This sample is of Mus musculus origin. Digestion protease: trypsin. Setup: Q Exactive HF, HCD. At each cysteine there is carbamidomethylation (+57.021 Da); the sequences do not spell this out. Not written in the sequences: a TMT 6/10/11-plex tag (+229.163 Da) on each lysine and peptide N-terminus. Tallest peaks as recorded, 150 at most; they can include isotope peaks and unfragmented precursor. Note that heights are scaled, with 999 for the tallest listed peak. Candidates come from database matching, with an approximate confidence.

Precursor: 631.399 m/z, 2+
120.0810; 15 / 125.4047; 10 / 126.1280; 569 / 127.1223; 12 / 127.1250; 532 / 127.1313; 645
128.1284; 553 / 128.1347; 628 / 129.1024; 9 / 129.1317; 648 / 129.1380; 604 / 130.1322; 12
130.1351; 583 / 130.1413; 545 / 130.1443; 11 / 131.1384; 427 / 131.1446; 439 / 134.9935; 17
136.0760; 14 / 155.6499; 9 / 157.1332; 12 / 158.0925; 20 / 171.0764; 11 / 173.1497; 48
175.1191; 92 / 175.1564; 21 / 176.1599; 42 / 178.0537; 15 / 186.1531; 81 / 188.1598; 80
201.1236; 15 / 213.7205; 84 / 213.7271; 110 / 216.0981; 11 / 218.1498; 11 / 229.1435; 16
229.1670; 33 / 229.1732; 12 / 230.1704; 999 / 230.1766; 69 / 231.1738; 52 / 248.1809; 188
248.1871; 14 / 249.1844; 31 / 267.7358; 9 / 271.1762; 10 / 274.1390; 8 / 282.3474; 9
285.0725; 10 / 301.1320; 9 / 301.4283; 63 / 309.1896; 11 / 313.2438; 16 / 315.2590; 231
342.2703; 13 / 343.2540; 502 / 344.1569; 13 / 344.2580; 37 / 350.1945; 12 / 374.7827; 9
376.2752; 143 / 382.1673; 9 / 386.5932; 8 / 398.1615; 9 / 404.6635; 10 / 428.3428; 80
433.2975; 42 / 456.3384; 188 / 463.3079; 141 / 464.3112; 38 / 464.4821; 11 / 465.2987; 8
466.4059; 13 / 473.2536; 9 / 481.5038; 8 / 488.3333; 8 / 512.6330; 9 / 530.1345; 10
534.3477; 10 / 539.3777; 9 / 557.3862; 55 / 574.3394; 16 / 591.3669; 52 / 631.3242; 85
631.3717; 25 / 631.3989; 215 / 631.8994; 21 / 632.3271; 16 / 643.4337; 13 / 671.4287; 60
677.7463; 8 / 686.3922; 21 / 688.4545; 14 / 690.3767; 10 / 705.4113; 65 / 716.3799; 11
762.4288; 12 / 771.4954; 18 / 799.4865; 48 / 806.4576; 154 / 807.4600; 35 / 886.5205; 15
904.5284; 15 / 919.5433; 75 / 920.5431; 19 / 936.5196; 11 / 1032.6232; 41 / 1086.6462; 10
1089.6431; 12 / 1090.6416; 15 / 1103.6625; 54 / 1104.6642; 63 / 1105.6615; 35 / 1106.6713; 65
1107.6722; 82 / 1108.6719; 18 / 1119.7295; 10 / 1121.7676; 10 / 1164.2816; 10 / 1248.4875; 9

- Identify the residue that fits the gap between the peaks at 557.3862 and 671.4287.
  With a residue mass of 114.0429, asparagine (N) matches the gap of 114.0425.

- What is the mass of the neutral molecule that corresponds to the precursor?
  It comes to 1260.783 Da, via (m/z − 1.00728) × 2.

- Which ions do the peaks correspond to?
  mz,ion
376.2752,y(1) +K
463.3079,y(2) +S
591.3669,y(3) +Q
705.4113,y(4) +N
806.4576,y(5) +T
919.5433,y(6) +I
343.2540,b(1) +L
456.3384,b(2) +I
557.3862,b(3) +T
671.4287,b(4) +N
799.4865,b(5) +Q
886.5205,b(6) +S
574.3394,y(3)-NH3
539.3777,b(3)-H2O
315.2590,a(1)
428.3428,a(2)
643.4337,a(4)
771.4954,a(5)
631.3989,prec 2+
344.1569,TNQ internal
230.1704,tag ion
126.1280,reporter
127.1223,reporter
127.1250,reporter
127.1313,reporter
128.1284,reporter
128.1347,reporter
129.1317,reporter
129.1380,reporter
130.1322,reporter
130.1351,reporter
130.1413,reporter
130.1443,reporter
131.1384,reporter
131.1446,reporter
231.1738,tag ion isotope
344.2580,b(1) isotope
464.3112,y(2) isotope
631.8994,prec 2+ isotope
807.4600,y(5) isotope
920.5431,y(6) isotope

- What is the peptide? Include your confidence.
  LITNQSK
Match confidence: near certain
Also possible: none close

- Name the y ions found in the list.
  y1, y2, y3, y4, y5 and y6.

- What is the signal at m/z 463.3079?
  m/z 463.3079 is labelled y(2), which refers to the last 2 residues (SK), charge 1+.